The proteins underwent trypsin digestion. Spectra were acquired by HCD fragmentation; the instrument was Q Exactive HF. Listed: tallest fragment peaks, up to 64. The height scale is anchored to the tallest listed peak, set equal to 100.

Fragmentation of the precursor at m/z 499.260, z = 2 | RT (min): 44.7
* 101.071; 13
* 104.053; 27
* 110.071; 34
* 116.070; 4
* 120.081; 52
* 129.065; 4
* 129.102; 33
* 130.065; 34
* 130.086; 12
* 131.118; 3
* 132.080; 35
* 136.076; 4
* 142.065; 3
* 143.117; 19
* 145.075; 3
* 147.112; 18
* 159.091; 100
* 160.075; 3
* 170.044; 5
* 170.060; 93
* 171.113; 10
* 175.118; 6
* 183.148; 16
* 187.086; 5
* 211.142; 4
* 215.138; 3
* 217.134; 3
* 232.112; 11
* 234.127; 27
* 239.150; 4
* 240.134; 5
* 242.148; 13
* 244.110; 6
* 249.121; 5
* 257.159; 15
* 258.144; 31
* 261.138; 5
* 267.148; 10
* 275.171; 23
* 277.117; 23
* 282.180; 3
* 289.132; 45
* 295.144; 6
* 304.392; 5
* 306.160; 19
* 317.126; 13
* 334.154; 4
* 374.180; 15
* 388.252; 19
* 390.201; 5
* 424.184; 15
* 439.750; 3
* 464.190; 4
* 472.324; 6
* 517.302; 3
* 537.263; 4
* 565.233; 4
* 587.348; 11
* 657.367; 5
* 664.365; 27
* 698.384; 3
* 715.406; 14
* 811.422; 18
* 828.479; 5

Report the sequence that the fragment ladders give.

The precursor has m/z 499.260 and charge 2+, which gives a neutral mass of 996.505 Da.

Reading the y ions from the C-terminus, with water plus a proton (19.018) as the start:
y1 147.112: +128.094 = K
y2 275.171: +128.059 = Q
y3 388.252: +113.081 = L/I
y4 517.302: +129.050 = E
y5 664.365: +147.063 = F
y6 811.422: +147.057 = F
Final y -> MH+: 186.09 = W

The matching peptide is WFFEIQK; 996.507 Da is its calculated mass. The masses do not tell L from I, so that choice is not read from the ladders.

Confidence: 99%
Marked peaks: 101.071: Q immonium, 120.081: F immonium, 129.102: y1-H2O, 130.086: y1-NH3, 147.112: y1, 159.091: W immonium, 257.159: y2-H2O, 258.144: y2-NH3, 275.171: y2, 306.160: a2, 334.154: b2, 388.252: y3, 390.201: internal FEI, 424.184: internal FFE, 517.302: y4, 664.365: y5, 811.422: y6